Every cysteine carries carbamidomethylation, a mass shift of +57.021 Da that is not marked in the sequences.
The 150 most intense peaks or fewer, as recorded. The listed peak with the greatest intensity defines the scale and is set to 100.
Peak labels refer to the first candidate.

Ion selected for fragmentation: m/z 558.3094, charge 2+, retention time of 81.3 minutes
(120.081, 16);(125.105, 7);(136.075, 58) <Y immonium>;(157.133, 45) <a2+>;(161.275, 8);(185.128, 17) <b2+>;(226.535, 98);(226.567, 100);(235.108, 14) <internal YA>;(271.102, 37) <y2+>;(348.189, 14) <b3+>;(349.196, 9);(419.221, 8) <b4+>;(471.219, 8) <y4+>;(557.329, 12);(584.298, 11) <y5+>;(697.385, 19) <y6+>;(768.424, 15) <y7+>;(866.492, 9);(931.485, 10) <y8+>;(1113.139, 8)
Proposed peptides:
1. ALYALLSLHD (99%)
Formula: C52H82N12O15
Calculated mass: 1114.6023 Da
Mass error: +1.8 ppm
Explained intensity: 49%
Cleavages seen: 6 of 9
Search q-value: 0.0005
Cleavage: one end was not made by the enzyme

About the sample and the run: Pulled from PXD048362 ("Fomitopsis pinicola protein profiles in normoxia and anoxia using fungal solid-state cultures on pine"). The sample material stems from Fomitopsis pinicola. The digest was prepared with trypsin. Run on Orbitrap Exploris 480.